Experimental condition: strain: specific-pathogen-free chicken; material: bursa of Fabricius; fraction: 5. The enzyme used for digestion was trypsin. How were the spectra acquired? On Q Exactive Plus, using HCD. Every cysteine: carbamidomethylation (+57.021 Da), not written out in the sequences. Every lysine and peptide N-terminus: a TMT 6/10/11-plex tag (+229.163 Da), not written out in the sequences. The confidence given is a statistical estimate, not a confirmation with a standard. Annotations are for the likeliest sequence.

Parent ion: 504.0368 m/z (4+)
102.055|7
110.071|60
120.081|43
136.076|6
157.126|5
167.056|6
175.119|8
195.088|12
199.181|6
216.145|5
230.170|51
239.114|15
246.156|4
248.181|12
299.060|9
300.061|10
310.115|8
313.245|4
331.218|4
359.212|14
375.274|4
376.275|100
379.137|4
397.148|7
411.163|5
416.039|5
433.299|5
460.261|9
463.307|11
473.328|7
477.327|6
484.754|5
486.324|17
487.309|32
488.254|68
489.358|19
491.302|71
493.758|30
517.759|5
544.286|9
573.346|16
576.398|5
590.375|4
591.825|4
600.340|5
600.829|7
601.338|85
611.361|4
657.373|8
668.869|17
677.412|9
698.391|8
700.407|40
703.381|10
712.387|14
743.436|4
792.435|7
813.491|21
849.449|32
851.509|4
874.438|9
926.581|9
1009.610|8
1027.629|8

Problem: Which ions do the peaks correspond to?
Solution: 376.275: y1, 491.302: y2, 246.156: y2^2, 590.375: y3, 677.412: y4, 792.435: y5, 849.449: y6, 493.758: y7^2, 544.286: y8^2, 600.829: y9^2, 657.373: y10^2, 359.212: b1, 488.254: b2, 601.338: b3, 700.407: b4, 813.491: b5, 926.581: b6, 1027.629: b7, 611.361: b9^2, 668.869: b10^2, 712.387: b11^2, 484.754: y7-18^2, 591.825: y9-18^2, 698.391: y11-17^2, 1009.610: b7-18, 703.381: b11-18^2, 331.218: a1, 460.261: a2, 573.346: a3, 195.088: HG internal, 239.114: TH internal, 310.115: HGD internal, 397.148: HGDS internal, 411.163: THGD internal, 102.055: Imm-E, 110.071: Imm-H, 230.170: tag ion

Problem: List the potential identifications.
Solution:
1) EELVLLTHGDSVDK (very strong, 99%)

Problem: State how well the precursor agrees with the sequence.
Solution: The error is -0.7 ppm relative to the theoretical m/z of 504.0372.

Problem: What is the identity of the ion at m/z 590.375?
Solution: m/z: 590.375 | Ion: y3 | Description: the last 3 residues (VDK), charge 1+

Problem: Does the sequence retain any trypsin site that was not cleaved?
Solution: No missed sites.

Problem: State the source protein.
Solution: GMP synthase [glutamine-hydrolyzing] (GMPS, F1NAQ8), residues 212 to 225; the same sequence is also encoded elsewhere (other genes: 1).